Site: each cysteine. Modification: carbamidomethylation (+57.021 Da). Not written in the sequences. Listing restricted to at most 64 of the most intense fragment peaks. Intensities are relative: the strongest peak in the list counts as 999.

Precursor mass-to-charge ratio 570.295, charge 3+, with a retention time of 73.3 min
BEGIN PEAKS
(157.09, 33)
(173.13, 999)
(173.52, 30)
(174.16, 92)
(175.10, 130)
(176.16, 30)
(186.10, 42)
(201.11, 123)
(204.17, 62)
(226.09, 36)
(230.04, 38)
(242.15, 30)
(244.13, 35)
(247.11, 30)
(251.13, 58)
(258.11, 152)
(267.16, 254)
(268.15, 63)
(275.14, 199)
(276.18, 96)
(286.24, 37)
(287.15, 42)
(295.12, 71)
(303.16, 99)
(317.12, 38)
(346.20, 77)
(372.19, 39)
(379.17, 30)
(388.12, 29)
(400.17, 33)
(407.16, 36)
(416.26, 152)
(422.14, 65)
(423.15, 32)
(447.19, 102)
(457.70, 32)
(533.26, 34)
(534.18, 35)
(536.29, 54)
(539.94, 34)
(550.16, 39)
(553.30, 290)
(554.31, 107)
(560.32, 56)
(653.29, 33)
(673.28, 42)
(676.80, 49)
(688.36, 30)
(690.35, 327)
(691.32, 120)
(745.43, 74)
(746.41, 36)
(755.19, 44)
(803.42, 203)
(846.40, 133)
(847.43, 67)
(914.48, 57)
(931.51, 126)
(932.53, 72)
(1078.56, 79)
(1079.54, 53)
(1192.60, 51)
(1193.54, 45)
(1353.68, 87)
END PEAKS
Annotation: 175.10 -> y1 +R; 303.16 -> y2 +Q; 416.26 -> y3 +L; 553.30 -> y4 +H; 690.35 -> y5 +H; 803.42 -> y6 +I; 931.51 -> y7 +Q; 1078.56 -> y8 +F; 539.94 -> y8(2+); 1192.60 -> y9 +N; 676.80 -> y10(2+) +C; 201.11 -> b2 +SI; 258.11 -> b3 +G; 157.09 -> y1-18; 536.29 -> y4-17; 914.48 -> y7-17; 173.13 -> a2; 230.04 -> a3; 554.31 -> y4+i; 691.32 -> y5+i; 932.53 -> y7+i; 1079.54 -> y8+i; 1193.54 -> y9+i
Interpretation: SIGVCNFQIHHLQR, probability 0.99
Mods: only the fixed ones
Explained intensity: 58%
Bonds covered: 12 of 13
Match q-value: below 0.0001
Protein's organism: Escherichia coli
Neutral mass: 1707.863 Da

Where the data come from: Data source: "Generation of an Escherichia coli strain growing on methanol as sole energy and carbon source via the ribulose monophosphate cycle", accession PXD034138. Organism(s): Escherichia coli. Experimental condition: material: cells. The protein sample was treated with trypsin for digestion. These spectra were measured on Orbitrap Fusion Lumos. Low-resolution MS/MS; allow 0.5 m/z on fragment masses.